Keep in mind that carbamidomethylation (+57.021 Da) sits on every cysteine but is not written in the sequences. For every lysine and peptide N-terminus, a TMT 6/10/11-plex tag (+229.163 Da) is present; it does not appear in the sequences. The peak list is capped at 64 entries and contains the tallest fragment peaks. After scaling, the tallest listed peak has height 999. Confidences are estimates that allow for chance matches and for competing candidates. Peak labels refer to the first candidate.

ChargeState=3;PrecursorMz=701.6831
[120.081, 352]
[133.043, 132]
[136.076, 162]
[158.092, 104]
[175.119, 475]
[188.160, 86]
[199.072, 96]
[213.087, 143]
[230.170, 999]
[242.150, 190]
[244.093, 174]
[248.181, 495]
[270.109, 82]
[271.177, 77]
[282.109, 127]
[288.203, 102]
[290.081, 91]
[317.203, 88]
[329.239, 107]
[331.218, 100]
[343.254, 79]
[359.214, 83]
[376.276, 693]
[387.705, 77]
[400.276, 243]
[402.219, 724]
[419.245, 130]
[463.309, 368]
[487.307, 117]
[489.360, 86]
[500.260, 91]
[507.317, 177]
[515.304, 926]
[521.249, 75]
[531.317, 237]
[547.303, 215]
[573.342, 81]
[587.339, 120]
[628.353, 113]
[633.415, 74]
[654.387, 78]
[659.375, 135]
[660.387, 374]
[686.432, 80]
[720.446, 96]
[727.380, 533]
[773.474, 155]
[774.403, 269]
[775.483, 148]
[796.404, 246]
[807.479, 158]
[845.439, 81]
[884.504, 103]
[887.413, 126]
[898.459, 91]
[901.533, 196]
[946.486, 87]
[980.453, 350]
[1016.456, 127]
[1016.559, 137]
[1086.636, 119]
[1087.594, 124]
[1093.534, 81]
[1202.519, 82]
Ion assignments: {"imm C(cam)": 133.043, "y1-NH3": 158.092, "y1": 175.119, "whole tag": 230.170, "y2-NH3": 271.177, "y2": 288.203, "b2": 402.219, "y3": 419.245, "a3": 487.307, "b3": 515.304, "y4": 547.303, "y5": 660.387, "b5": 727.380, "y6": 773.474, "y7-NH3": 884.504, "b6": 887.413, "y7": 901.533, "b7": 1016.456, "y8": 1016.559, "y9": 1087.594, "b9": 1202.519}
Peptide candidates:
1. GDLPDCEADQLLQMIR [confident, 99%]
Calculated monoisotopic mass: 2102.0339 Da
Intensity explained: 46%
Cleavages seen: 13 of 15
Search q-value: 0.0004
Source protein: Ataxin-3 (ATXN3, P54252)
Residues: 167-182
Observed mass: 2102.027 Da
Order taken from the database: G1-D2, P4-D5

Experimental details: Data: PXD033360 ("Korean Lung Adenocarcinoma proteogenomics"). This sample is of Homo sapiens origin. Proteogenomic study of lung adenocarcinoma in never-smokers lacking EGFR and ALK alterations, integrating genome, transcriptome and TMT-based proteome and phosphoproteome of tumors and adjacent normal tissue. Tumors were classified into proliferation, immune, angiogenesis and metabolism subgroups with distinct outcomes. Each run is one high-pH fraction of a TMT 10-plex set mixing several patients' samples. Experimental condition: material: lung tissue; clinical group: never-smoker lung adenocarcinoma without EGFR or ALK alteration; extract: tryptic peptides, high-pH reversed-phase fraction, global proteome; fraction: 1. The proteins were cleaved with trypsin. The mass spectrometer used was Q Exactive, with HCD as the fragmentation method.